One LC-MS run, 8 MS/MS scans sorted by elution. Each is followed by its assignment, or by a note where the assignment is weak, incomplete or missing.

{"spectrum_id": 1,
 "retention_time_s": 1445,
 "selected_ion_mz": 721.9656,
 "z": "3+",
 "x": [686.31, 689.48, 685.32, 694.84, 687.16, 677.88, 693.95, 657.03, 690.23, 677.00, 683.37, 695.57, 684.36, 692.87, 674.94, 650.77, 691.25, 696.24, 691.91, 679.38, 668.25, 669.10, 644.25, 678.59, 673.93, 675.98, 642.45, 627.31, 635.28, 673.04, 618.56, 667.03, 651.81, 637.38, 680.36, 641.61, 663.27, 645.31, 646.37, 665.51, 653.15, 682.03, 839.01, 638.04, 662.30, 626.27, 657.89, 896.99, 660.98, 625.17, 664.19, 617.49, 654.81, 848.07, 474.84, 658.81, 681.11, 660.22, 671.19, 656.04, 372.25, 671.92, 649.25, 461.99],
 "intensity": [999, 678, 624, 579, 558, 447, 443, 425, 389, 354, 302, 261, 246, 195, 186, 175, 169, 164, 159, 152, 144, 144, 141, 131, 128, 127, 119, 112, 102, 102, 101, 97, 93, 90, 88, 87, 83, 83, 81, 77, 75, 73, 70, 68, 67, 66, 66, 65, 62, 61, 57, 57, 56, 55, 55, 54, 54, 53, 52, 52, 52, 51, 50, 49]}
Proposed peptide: RSRPTSEGSDIES(ph)T(ph)EPQK 0.35; alternatively RS(ph)RPTSEGS(ph)DIESTEPQK 0.15; alternatively RSRPTSEGS(ph)DIEST(ph)EPQK 0.10; alternatively RSRPTS(ph)EGS(ph)DIESTEPQK 0.10
The peaks do not settle the modification site.
Peak annotations, taking the likeliest candidate: 689.48 = parent-H3PO4+++, 685.32 = b6+, 692.87 = b13-H3PO4++, 848.07 = b15-H3PO4++

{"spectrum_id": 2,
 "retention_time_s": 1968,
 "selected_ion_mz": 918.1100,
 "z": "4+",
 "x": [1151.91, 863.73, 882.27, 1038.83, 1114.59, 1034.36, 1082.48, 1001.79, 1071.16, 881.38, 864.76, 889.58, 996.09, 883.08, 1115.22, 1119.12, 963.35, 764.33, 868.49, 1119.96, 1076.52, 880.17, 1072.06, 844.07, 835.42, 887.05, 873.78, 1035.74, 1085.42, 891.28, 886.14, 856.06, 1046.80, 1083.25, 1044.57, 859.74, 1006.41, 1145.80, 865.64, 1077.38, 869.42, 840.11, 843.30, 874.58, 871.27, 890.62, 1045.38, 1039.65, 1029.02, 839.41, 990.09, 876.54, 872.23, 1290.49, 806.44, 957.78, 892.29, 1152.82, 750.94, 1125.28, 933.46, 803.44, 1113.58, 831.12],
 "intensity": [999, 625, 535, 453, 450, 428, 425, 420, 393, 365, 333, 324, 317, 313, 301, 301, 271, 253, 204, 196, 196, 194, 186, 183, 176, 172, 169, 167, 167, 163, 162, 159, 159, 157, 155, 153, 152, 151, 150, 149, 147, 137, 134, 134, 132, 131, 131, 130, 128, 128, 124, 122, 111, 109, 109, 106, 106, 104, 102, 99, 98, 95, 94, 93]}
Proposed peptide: AEQLQDAEEEKDDS(ph)NEEENKDS(ph)LVDDEEEK 0.75
Peak annotations: 1114.59 = y27+++, 1034.36 = y25+++, 1001.79 = y16++, 996.09 = y24+++, 764.33 = y6+

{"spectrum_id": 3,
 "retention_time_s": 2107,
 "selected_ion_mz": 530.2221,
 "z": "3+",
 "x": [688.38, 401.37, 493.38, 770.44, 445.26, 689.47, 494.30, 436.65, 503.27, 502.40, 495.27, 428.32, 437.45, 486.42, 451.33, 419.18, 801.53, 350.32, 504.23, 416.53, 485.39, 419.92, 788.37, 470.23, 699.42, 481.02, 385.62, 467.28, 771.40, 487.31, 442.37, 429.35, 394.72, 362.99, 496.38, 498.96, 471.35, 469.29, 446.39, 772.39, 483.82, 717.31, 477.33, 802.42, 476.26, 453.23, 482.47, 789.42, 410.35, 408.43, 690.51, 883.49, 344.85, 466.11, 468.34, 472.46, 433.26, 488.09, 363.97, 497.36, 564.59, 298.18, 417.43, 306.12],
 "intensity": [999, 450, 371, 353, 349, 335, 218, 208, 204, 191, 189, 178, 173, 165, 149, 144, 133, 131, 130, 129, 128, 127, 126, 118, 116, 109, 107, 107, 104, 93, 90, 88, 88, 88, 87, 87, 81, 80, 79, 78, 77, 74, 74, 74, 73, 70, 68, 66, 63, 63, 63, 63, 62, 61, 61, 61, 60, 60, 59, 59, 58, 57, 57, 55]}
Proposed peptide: EGHM(ox)MDALY(ph)AQVK 0.80; alternatively EGHMM(ox)DALY(ph)AQVK 0.15
The peaks do not settle the modification site.
Organism: Homo sapiens
Peak annotations, taking the likeliest candidate: 688.38 = y5+, 401.37 = y6++, 445.26 = y4+, 689.47 = y5+ 13C, 436.65 = y7++, 451.33 = b8++, 801.53 = y6+, 350.32 = b6-H2O++, 788.37 = b7+, 442.37 = b8-H2O++, 394.72 = b7++, 446.39 = y4+ 13C, 717.31 = b6+, 802.42 = y6+ 13C, 453.23 = b4-H2O+, 789.42 = b7+ 13C, 306.12 = b3-H2O+

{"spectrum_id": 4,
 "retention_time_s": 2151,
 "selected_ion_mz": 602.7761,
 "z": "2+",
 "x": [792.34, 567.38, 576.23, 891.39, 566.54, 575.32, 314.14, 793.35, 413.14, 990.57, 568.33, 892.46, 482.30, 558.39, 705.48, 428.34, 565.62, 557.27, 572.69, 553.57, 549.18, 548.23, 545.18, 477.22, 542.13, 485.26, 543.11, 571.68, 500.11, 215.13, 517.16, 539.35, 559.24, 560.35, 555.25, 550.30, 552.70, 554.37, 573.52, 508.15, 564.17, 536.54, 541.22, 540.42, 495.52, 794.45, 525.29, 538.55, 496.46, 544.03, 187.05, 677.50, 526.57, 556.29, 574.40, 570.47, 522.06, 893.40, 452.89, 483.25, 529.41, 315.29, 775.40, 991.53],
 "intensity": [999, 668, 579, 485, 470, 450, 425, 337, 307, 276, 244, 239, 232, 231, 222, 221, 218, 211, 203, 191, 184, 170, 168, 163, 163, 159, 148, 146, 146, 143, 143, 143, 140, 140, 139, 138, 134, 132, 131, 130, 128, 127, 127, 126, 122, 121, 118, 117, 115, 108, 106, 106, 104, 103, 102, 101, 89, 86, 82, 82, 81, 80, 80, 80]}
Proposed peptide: DVVVSVEY(ph)SK 0.60; alternatively DVVVSVEYS(ph)K 0.30; alternatively DVVVS(ph)VEYSK 0.05
The peaks do not settle the modification site.
Organism: Homo sapiens
Peak annotations, taking the likeliest candidate: 792.34 = y6+, 891.39 = y7+, 314.14 = b3+, 793.35 = y6+ 13C, 413.14 = b4+, 990.57 = y8+, 892.46 = y7+ 13C, 482.30 = b5-H2O+, 477.22 = y3+, 215.13 = b2+, 187.05 = a2+, 483.25 = b5-H2O+ 13C, 775.40 = y6-NH3+, 991.53 = y8+ 13C

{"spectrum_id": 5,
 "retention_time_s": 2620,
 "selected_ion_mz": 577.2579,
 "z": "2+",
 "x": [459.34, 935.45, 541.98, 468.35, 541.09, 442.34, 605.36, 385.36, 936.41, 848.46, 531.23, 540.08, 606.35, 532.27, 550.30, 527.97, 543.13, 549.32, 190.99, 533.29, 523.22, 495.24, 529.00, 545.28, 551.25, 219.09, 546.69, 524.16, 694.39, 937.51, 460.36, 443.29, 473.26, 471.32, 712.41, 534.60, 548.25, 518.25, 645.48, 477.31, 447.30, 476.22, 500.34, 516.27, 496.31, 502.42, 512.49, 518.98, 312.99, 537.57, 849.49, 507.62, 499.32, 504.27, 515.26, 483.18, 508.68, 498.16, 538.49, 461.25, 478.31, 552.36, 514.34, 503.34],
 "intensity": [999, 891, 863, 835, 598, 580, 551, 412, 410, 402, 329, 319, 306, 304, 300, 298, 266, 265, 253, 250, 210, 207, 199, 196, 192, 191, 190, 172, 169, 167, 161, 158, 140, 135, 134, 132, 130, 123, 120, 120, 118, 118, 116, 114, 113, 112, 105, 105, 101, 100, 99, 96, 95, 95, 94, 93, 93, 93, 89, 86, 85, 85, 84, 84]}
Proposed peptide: AFSY(ph)YGPLR 0.99
Modifications: phosphorylation on Y4
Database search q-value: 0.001
Organism: Homo sapiens
Residues whose order the peaks leave open: P7-R9
Peak annotations: 935.45 = y7+, 541.98 = y8++, 468.35 = y7++, 442.34 = y4+, 605.36 = y5+, 385.36 = y3+, 936.41 = y7+ 13C, 848.46 = y6+, 531.23 = b4-H2O+, 549.32 = b4+, 219.09 = b2+, 694.39 = b5-H2O+, 443.29 = y4+ 13C, 712.41 = b5+, 849.49 = y6+ 13C

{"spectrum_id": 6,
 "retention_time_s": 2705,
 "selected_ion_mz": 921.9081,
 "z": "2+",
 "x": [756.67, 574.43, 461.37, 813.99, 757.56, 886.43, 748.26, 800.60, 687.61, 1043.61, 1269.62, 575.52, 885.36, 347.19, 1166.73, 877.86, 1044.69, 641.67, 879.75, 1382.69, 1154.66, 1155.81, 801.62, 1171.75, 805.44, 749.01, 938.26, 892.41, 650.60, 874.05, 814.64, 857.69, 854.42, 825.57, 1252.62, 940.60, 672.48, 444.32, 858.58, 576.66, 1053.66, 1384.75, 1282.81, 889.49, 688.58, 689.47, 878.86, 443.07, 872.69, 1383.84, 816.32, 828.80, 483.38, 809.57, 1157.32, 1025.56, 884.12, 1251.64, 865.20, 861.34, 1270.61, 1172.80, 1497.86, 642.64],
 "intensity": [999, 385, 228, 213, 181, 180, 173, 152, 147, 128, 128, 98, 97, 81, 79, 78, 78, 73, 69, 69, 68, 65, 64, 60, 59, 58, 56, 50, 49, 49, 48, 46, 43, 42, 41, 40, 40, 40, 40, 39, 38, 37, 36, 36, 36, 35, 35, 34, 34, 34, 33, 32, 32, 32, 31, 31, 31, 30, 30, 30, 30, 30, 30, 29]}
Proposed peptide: SEDPDQQY(ph)LILNTAR 0.90
Modifications: phosphorylation on Y8
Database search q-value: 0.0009
Organism: Homo sapiens
Residues whose order the peaks leave open: S1-E2, P4-D5, T13-R15
Peak annotations: 756.67 = y12++, 574.43 = y5+, 461.37 = y4+, 813.99 = y13++, 800.60 = y7+, 687.61 = y6+, 1043.61 = y8+, 1269.62 = b10+, 575.52 = y5+ 13C, 347.19 = y3+, 1044.69 = y8+ 13C, 1382.69 = b11+, 1154.66 = y9-NH3+, 801.62 = y7+ 13C, 1171.75 = y9+, 650.60 = y10++, 1252.62 = b10-NH3+, 672.48 = b6+, 444.32 = y4-NH3+, 1282.81 = y10-NH3+, 688.58 = y6+ 13C, 1383.84 = b11+ 13C, 1251.64 = b10-H2O+, 1270.61 = b10+ 13C, 1172.80 = y9+ 13C

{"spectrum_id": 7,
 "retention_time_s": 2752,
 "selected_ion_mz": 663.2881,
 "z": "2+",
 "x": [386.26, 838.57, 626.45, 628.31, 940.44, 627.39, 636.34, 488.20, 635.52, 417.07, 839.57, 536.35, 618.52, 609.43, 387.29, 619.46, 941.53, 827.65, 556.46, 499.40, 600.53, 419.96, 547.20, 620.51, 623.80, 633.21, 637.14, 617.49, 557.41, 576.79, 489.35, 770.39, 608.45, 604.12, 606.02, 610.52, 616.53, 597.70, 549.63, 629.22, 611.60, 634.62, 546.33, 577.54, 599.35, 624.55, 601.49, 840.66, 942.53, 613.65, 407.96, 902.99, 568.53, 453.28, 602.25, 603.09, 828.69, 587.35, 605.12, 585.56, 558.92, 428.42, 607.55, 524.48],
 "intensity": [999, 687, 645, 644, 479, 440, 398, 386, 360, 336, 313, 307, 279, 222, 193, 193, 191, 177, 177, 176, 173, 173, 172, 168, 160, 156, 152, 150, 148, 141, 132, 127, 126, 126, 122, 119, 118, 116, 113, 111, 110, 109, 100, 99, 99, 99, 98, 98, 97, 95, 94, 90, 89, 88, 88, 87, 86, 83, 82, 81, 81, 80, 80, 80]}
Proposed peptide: (ac)-MY(ph)APGGAGLPGGR 0.99
Modifications: acetylation on the N-terminus and phosphorylation on Y2
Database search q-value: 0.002
Organism: Homo sapiens
Residues whose order the peaks leave open: M1-Y2, P4-G6, P10-R13
Peak annotations: 386.26 = y4+, 838.57 = y10+, 940.44 = b9+, 627.39 = y7+, 488.20 = b3+, 417.07 = b2+, 839.57 = y10+ 13C, 387.29 = y4+ 13C, 941.53 = b9+ 13C, 556.46 = y6+, 499.40 = y5+, 419.96 = y10++, 489.35 = b3+ 13C, 770.39 = b7+

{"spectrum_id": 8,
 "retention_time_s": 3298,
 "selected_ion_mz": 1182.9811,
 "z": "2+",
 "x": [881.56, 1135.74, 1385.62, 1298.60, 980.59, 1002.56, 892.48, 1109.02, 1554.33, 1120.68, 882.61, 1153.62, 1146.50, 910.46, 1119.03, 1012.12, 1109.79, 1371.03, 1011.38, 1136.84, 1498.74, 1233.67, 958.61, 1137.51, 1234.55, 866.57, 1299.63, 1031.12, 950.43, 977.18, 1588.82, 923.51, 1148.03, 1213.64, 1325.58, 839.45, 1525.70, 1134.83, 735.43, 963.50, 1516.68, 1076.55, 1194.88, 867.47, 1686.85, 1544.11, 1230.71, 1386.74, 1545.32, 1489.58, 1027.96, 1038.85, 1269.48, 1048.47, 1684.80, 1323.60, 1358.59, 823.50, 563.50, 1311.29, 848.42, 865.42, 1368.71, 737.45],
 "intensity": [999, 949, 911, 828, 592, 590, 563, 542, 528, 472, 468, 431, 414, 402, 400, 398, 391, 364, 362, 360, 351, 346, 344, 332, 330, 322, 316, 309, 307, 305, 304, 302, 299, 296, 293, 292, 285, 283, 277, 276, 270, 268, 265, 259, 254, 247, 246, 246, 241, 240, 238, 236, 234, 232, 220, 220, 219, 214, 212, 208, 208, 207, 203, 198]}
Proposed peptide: INPIY(ph)DALSYSS(ph)PSDSYQGK 0.70; alternatively INPIY(ph)DALSYSSPSDSY(ph)QGK 0.15
The peaks do not settle the modification site.
Organism: Homo sapiens
Peak annotations, taking the likeliest candidate: 881.56 = y8+, 1135.74 = y10+, 1385.62 = y12+, 1298.60 = y11+, 980.59 = b8+, 882.61 = y8+ 13C, 1136.84 = y10+ 13C, 1498.74 = y13+, 1299.63 = y11+ 13C, 1213.64 = b10-NH3+, 839.45 = a7+, 963.50 = b8-NH3+, 867.47 = b7+, 1230.71 = b10+, 1048.47 = y9+, 1684.80 = y15+

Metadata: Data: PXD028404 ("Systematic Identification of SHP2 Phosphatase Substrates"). The sample was obtained from Homo sapiens. EGF-stimulated HEK293 cells; tryptic digestion; phosphopeptides enriched by PolyMAC after immunoprecipitation, or by PT66 pY antibody plus PolyMAC for global analysis; LC-MS/MS on LTQ Orbitrap Velos; Proteome Discoverer 2.2. The sample was digested using trypsin. The mass spectrometer used was LTQ Orbitrap Velos, with CID as the fragmentation method. Fragment m/z values are accurate only to about 0.5.